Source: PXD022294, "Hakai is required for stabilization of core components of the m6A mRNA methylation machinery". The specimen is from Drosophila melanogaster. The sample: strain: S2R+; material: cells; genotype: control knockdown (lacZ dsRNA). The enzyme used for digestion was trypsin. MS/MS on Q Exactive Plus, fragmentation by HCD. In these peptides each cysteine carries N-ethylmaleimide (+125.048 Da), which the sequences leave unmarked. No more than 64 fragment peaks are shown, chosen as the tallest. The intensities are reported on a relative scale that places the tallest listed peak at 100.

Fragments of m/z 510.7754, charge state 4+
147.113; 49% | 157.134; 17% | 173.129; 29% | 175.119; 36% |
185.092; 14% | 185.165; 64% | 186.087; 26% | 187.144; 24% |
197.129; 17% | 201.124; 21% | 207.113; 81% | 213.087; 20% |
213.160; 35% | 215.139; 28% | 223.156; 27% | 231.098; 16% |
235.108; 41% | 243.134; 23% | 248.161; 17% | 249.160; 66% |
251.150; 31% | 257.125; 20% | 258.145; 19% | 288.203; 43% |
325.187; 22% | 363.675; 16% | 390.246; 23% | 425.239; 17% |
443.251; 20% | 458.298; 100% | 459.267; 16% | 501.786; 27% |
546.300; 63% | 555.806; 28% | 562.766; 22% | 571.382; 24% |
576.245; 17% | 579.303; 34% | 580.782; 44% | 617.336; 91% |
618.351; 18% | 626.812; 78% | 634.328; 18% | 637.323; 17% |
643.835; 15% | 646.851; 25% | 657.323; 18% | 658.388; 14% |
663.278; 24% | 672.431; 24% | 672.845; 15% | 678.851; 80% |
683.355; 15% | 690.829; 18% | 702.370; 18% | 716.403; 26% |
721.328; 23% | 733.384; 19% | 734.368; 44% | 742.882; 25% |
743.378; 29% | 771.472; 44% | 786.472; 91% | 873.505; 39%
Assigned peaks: 147.11 is y1 | 185.17 is a2 | 213.16 is b2 | 258.15 is y2-NH3 | 425.24 is b4-H2O | 443.25 is b4 | 579.30 is y9 2+ | 634.33 is y10-H2O 2+ | 646.85 is y11-CH4SO 2+ | 678.85 is y11 2+ | 734.37 is y12-NH3 2+ | 742.88 is y12 2+ | 743.38 is y12 2+ M+1
First choice: VLETIQAQM(+15.99)EEHKVLQK
Conf.: 0.90
Other candidates: none found
Mods: oxidation on M9 | Molecular formula: C88H150N24O29S | Theoretical neutral mass: 2039.0721 Da | Precursor error: +0.2 ppm | Matched intensity: 22% | Backbone bonds with an ion: 6 of 16 | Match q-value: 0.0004 | Residues whose order the peaks leave open: V1-L2, E3-T4, A7-Q8, M9-Q16